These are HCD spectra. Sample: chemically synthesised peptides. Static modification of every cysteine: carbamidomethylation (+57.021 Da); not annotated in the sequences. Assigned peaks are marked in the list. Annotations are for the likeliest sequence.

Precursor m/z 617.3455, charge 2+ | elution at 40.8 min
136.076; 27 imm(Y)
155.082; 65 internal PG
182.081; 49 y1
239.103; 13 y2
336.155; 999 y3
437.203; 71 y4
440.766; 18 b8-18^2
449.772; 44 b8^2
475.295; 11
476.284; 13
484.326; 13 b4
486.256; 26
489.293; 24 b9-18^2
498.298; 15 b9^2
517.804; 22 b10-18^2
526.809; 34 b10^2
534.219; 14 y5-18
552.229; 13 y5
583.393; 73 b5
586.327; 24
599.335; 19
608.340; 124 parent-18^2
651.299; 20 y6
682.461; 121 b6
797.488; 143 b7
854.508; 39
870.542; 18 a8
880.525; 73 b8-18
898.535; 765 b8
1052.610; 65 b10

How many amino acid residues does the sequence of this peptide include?
Peptide length = 11 residues.

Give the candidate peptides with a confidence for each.
LRLTVVDTPGY
Match confidence: 0.99

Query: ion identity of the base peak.
Ion y3 is the peak at m/z 336.155: the last 3 residues (PGY), charge 1+.

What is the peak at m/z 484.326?
At m/z 484.326 the ion is b4, which denotes the first 4 residues (LRLT), charge 1+.

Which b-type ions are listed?
b4, b5, b6, b7, b8, b9 and b10.

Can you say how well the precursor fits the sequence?
With a calculated m/z of 617.3455, the error comes to 0.0 ppm.